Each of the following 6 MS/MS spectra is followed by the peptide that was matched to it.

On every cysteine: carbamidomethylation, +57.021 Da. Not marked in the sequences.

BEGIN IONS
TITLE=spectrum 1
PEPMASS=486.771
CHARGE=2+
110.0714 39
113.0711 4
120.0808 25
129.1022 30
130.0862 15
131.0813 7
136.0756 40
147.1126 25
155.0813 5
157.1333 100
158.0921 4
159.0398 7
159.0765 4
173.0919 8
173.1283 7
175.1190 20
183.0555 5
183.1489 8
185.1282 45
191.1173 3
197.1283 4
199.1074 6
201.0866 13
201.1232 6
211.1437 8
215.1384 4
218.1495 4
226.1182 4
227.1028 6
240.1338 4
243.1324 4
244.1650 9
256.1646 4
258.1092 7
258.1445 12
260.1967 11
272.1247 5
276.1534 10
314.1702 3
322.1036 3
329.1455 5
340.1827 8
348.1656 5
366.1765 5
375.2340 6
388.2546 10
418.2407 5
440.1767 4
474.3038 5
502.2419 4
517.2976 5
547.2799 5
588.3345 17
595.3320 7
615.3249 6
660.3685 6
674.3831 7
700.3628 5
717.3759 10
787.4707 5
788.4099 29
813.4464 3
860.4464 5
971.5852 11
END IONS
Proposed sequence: ALAEAEGALK
Match confidence: 99%
Formula: C42H73N11O15; Neutral mass: 971.527 Da; Order not fixed by the main ion series: A1-L2, G7-A8
Fragment matches:
157.1333,a2
185.1282,b2
129.1022,y1-H2O
788.4099,y8
147.1126,y1
588.3345,y6
130.0862,y1-NH3
260.1967,y2
717.3759,y7
388.2546,y4
258.1092,int AEG
329.1455,int AEGA
517.2976,y5
272.1247,int AEA
256.1646,b3
314.1702,int LAE

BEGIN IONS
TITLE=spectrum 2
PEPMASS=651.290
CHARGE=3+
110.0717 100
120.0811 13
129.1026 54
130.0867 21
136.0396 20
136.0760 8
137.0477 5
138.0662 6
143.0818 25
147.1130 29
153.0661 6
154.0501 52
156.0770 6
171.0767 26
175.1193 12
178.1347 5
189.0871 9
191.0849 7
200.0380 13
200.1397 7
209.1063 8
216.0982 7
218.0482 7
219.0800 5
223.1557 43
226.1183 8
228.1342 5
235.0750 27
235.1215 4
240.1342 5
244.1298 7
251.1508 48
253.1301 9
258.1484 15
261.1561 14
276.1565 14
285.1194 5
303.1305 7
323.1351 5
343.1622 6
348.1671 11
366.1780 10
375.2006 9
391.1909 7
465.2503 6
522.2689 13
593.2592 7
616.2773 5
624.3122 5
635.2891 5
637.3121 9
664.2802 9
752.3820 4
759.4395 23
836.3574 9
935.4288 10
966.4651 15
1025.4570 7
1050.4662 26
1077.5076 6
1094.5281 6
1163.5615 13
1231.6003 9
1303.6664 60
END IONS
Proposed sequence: SM(ox)STNIAHQSQNDFNNK
Match confidence: 90%
Formula: C78H122N26O31S; Neutral mass: 1950.848 Da; Order not fixed by the main ion series: S1-M2, S3-A7, H8-D13
Fragment matches:
110.0717,immonium H
129.1026,y1-H2O
147.1130,y1
235.0750,b2
171.0767,b2-CH4SO
130.0867,y1-NH3
261.1561,y2
120.0811,immonium F
522.2689,y4
375.2006,y3
303.1305,int STN
244.1298,y2-NH3
285.1194,int STN-H2O
616.2773,y10^2

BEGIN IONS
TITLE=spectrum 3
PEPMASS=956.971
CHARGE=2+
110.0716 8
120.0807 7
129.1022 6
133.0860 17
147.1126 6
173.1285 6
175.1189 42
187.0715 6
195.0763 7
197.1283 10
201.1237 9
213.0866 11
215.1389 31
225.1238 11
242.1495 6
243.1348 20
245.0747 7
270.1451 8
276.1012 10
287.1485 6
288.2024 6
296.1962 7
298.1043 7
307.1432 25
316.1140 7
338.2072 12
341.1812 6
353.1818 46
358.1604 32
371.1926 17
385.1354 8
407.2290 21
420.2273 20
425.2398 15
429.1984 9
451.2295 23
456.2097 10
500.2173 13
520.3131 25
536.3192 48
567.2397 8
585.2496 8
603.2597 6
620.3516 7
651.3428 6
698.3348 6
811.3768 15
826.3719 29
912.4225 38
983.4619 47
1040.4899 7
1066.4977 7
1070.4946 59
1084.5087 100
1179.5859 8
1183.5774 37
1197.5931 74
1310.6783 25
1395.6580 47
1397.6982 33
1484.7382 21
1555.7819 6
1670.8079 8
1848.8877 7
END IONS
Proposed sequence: IEDASSLLTATCDTFIR
Match confidence: 99%
Formula: C81H133N21O30S; Protein match: Pleckstrin homology domain-containing family A member 3 (LOC118267270, A0A2H1VKF6); Taxon: Spodoptera frugiperda; Neutral mass: 1911.927 Da; Order not fixed by the main ion series: I1-E2, T14-F15
Fragment matches:
1084.5087,y9
1197.5931,y10
536.3192,y4
983.4619,y8
175.1189,y1
912.4225,y7
1397.6982,y12
358.1604,b3
215.1389,a2
1310.6783,y11
1484.7382,y13
243.1348,b2
811.3768,y6
225.1238,b2-H2O
201.1237,int SL
429.1984,b4
585.2496,b6-H2O
1179.5859,y10-H2O
1670.8079,y15
316.1140,int EDA
120.0807,immonium F
1066.4977,y9-H2O
245.0747,int ED
298.1043,int EDA-H2O
187.0715,int DA
173.1285,int SL-CO
603.2597,b6
651.3428,y5
1555.7819,y14
698.3348,b7-H2O
288.2024,y2

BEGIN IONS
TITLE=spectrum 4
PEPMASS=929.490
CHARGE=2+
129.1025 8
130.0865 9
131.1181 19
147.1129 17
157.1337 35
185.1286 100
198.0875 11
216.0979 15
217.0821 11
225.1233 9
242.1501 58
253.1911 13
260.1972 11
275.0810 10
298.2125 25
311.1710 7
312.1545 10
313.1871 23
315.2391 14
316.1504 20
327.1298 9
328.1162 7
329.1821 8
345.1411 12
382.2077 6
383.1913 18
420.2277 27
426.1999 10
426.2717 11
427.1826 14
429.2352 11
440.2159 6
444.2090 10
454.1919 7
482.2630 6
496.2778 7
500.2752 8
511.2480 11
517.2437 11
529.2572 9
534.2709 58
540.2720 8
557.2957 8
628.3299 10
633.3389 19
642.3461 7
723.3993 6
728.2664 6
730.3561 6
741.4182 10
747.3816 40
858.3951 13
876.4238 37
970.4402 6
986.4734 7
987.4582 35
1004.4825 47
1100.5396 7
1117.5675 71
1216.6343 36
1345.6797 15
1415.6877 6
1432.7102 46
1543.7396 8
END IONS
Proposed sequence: IALQSEVIQENVNCIK
Match confidence: 99%
Formula: C79H136N22O27S; Neutral mass: 1856.965 Da; Order not fixed by the main ion series: I1-A2
Fragment matches:
185.1286,b2
1117.5675,y9
534.2709,y4
242.1501,int LQ
1004.4825,y8
1432.7102,y12
747.3816,y6
876.4238,y7
1216.6343,y10
987.4582,y8-NH3
157.1337,a2
420.2277,y3
298.2125,b3
313.1871,int ALQ
316.1504,int SEV
633.3389,y5
147.1129,y1
216.0979,int QS
1345.6797,y11
345.1411,int QSE
198.0875,int QS-H2O
426.2717,b4
517.2437,y4-NH3
260.1972,y2
217.0821,int SE
429.2352,int SEVI
741.4182,b7
444.2090,int QSEV
275.0810,int NC
327.1298,int QSE-H2O
130.0865,y1-NH3
329.1821,int LQS
129.1025,y1-H2O
1543.7396,y13-NH3
642.3461,b6
986.4734,y8-H2O
1100.5396,y9-NH3
311.1710,int LQS-H2O
496.2778,b5-NH3
1415.6877,y12-NH3
723.3993,b7-H2O
730.3561,y6-NH3

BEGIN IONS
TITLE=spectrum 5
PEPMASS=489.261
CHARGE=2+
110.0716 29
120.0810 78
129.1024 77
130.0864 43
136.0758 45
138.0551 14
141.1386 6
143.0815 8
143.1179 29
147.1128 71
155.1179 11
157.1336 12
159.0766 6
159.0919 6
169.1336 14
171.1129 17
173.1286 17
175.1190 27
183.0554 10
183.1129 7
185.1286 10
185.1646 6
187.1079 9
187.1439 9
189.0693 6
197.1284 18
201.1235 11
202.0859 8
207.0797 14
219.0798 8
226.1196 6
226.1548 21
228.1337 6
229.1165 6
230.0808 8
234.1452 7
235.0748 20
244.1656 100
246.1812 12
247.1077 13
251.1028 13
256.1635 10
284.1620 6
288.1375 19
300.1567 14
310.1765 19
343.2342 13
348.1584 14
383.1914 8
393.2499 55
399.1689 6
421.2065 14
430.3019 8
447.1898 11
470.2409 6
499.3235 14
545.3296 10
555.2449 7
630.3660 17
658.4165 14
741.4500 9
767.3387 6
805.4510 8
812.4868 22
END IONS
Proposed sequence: M(ox)SIMGVVPK
Match confidence: 99%
Formula: C42H76N10O12S2; Neutral mass: 976.507 Da; Order not fixed by the main ion series: M1-S2, G5-V6
Fragment matches:
244.1656,y2
129.1024,y1-H2O
147.1128,y1
130.0864,y1-NH3
226.1548,y2-H2O
235.0748,b2
288.1375,int MGV
630.3660,y6
348.1584,b3
207.0797,a2
499.3235,y5
343.2342,y3
256.1635,int GVV
284.1620,b3-CH4SO

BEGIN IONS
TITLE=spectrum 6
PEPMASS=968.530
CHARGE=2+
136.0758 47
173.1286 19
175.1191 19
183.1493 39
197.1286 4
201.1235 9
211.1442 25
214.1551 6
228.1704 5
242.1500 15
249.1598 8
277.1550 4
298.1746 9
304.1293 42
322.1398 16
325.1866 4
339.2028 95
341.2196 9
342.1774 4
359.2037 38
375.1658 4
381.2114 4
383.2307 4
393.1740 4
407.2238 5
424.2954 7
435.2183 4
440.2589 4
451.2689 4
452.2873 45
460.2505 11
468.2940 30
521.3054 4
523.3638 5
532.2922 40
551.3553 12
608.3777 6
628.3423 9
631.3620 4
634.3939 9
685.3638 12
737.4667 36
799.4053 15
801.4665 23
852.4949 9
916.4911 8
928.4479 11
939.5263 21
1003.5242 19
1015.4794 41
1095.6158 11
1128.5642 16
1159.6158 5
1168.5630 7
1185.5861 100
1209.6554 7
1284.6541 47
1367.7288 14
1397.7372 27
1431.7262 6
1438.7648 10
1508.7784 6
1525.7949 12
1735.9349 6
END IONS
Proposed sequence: TVPIQLVGLSENGPATPSR
Match confidence: 99%
Formula: C84H142N24O28; Neutral mass: 1935.045 Da; Order not fixed by the main ion series: T1-V2, P14-A15, P17-S18
Fragment matches:
1185.5861,y12
339.2028,int PIQ
1284.6541,y13
452.2873,int PIQL
1015.4794,y10
359.2037,y3
1397.7372,y14
175.1191,y1
173.1286,a2
1128.5642,y11
799.4053,y8
685.3638,y7
1525.7949,y15
551.3553,int PIQLV
928.4479,y9
460.2505,y4
634.3939,b6-H2O
628.3423,y6
201.1235,b2
298.1746,b3
341.2196,int QLV
1168.5630,y12-NH3
1508.7784,y15-NH3
608.3777,int PIQLVG
1735.9349,y17
342.1774,y3-NH3
521.3054,b5-H2O

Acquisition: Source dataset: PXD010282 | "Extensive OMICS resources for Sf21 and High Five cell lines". Species listed for the study: Spodoptera frugiperda and Trichoplusia ni. The digest was prepared with trypsin. Charge deconvolution was applied to those fragments whose charge was readable.